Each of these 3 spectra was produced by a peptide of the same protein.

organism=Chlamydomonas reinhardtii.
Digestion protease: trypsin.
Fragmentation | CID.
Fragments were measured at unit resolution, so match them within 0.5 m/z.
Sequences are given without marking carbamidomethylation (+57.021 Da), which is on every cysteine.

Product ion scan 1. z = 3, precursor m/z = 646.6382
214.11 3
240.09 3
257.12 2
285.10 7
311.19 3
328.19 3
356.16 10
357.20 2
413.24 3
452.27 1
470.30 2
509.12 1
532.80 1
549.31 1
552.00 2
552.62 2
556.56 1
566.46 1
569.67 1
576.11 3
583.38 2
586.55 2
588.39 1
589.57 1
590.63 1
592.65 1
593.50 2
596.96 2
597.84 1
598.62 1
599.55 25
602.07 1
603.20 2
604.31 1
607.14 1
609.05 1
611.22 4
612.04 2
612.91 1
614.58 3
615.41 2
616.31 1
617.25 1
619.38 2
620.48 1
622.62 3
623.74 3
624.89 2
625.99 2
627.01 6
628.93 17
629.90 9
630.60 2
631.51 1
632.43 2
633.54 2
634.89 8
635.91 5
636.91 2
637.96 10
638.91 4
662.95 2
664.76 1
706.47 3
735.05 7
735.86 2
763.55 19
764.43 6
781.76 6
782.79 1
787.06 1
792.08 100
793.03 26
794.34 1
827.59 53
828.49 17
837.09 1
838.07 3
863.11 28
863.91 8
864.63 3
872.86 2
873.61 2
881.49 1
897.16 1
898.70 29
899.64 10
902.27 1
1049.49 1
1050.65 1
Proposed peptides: {"AAAAAGGGSAAYDDRYPPEK": 0.99}
Peaks accounted for: b3+ 214.11 | b4+ 285.10 | b5+ 356.16 | b5+ 13C 357.20 | b6+ 413.24 | y18+++ 599.55 | y12++ 706.47 | y14++ 763.55 | y15++ 792.08 | y16++ 827.59 | y17++ 863.11 | y18++ 898.70

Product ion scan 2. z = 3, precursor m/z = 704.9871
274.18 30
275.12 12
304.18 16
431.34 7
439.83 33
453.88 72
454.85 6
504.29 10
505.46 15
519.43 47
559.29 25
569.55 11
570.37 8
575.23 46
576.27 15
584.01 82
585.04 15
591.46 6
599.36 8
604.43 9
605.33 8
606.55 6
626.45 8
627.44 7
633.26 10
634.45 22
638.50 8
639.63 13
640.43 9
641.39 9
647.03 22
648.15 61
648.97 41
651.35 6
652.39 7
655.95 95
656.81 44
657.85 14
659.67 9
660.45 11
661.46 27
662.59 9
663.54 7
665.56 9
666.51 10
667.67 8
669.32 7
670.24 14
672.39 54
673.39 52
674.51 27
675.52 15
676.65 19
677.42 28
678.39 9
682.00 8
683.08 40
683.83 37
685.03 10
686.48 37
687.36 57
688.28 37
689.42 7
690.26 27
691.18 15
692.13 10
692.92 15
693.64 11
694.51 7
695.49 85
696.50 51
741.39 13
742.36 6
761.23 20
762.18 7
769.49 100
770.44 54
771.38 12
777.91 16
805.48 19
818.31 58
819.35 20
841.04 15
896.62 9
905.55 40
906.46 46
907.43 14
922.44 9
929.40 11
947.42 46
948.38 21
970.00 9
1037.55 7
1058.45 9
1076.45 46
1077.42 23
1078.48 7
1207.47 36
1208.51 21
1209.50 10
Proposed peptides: {"LRCEPLHMEEGADAAEER": 0.99}
Peaks accounted for: y2+ 304.18 | b7++ 453.88 | y4+ 504.29 | b8++ 519.43 | b4+ 559.29 | y5+ 575.23 | y5+ 13C 576.27 | b9++ 584.01 | y11++ 604.43 | b10++ 648.15 | y6+ 690.26 | y6+ 13C 691.18 | a6+ 741.39 | b6+ 769.49 | b6+ 13C 770.44 | y14++ 777.91 | b14++ 805.48 | y8+ 818.31 | y8+ 13C 819.35 | b15++ 841.04 | b16++ 905.55 | b7+ 906.46 | b7+ 13C 907.43 | y16++ 922.44 | y9+ 947.42 | y9+ 13C 948.38 | b17++ 970.00 | b8+ 1037.55 | y10+ 1076.45 | y10+ 13C 1077.42 | y11+ 1207.47 | y11+ 13C 1208.51

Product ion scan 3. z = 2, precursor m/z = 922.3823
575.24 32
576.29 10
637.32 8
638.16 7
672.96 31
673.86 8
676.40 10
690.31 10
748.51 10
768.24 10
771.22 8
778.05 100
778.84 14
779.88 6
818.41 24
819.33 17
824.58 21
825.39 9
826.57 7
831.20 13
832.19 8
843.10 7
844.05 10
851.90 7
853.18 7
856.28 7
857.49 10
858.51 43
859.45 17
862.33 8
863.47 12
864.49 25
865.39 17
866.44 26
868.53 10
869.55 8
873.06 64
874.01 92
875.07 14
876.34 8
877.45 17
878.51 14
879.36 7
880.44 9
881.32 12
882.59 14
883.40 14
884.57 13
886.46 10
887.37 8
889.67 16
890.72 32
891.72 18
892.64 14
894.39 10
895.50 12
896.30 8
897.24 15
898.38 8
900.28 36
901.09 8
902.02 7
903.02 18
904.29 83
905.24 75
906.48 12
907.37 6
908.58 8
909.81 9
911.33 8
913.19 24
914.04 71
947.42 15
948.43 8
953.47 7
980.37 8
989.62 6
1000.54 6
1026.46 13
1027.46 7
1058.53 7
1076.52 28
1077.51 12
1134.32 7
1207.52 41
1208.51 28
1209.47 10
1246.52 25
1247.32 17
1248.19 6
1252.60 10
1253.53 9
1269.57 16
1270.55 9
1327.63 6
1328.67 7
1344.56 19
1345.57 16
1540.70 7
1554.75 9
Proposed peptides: {"CEPLHMEEGADAAEER": 0.99}
Peaks accounted for: y5+ 575.24 | y5+ 13C 576.29 | b5+ 637.32 | y12++ 672.96 | y6+ 690.31 | b6+ 768.24 | y14++ 778.05 | y8+ 818.41 | y9+ 947.42 | y9+ 13C 948.43 | b8+ 1026.46 | b8+ 13C 1027.46 | y10-H2O+ 1058.53 | y10+ 1076.52 | y10+ 13C 1077.51 | y11+ 1207.52 | y11+ 13C 1208.51 | b11+ 1269.57 | b11+ 13C 1270.55 | y12-NH3+ 1327.63 | y12+ 1344.56 | y12+ 13C 1345.57 | b14+ 1540.70 | y14+ 1554.75

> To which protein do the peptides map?
RRM domain-containing protein (CHLRE_02g084750v5, A0A2K3E0V2).

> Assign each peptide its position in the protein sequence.
LRCEPLHMEEGADAAEER (242-259), CEPLHMEEGADAAEER (244-259), AAAAAGGGSAAYDDRYPPEK (358-377).

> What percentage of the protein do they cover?
Of the 802 residues in the protein, the peptides cover 38, or 5%.